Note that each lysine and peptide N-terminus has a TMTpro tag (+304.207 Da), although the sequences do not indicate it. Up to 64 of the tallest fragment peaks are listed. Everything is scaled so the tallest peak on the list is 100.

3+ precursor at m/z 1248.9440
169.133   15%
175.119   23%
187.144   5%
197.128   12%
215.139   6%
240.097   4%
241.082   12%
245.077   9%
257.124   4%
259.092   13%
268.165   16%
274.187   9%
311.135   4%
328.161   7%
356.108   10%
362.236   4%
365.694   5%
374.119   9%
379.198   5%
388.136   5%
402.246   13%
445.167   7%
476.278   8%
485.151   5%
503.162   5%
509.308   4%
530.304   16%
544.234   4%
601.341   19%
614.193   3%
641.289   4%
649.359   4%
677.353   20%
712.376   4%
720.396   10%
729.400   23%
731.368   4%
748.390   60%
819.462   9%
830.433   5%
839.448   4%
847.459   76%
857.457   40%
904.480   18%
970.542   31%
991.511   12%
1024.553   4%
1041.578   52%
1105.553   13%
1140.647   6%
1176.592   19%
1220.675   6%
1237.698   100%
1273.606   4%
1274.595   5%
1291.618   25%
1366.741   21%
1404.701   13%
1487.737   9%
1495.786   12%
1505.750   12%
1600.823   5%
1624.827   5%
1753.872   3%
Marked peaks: internal-PV-CO = 169.13, y1 = 175.12, internal-LT-CO = 187.14, internal-PV = 197.13, internal-LT = 215.14, internal-EE-H2O = 241.08, internal-ED = 245.08, internal-QQ = 257.12, internal-EE = 259.09, internal-PVA = 268.17, y2 = 274.19, internal-QQA = 328.16, internal-EED-H2O = 356.11, b1 = 362.24, internal-EED = 374.12, internal-EEE = 388.14, y3 = 402.25, b2 = 476.28, internal-EEDE = 503.16, internal-PVALQ = 509.31, y4 = 530.30, y5 = 601.34, a4 = 649.36, b4 = 677.35, y6-NH3 = 712.38, a5 = 720.40, y6 = 729.40, b5-NH3 = 731.37, b5 = 748.39, a6 = 819.46, b6-NH3 = 830.43, b6 = 847.46, y7 = 857.46, b7 = 904.48, y8 = 970.54, b8 = 991.51, y9-NH3 = 1024.55, y9 = 1041.58, b9 = 1105.55, y10 = 1140.65, b10 = 1176.59, y11-NH3 = 1220.68, y11 = 1237.70, b11-H2O = 1273.61, b11-NH3 = 1274.60, b11 = 1291.62, y12 = 1366.74, b12 = 1404.70, b13-H2O = 1487.74, y13 = 1495.79, b13 = 1505.75, b14-H2O = 1600.82, y14 = 1624.83, y15 = 1753.87
ID: GNNSAVGSNADLTIEEDEEEEPVALQQAQQVR, 0.99
Modified residues: only the fixed ones
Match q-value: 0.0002
Protein match: Caveolae-associated protein 2 (Cavin2, Q63918)
Protein positions: 356-387
Species: Mus musculus
Observed mass: 3743.810 Da

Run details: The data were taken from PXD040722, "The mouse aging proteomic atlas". Sample from Mus musculus. Sample conditions: strain: C57BL/6J; genotype: wild type; mixed in run: ages 6, 15, 24 and 30 months. For digestion, trypsin was used. What were the spectra measured on? Orbitrap Fusion Lumos.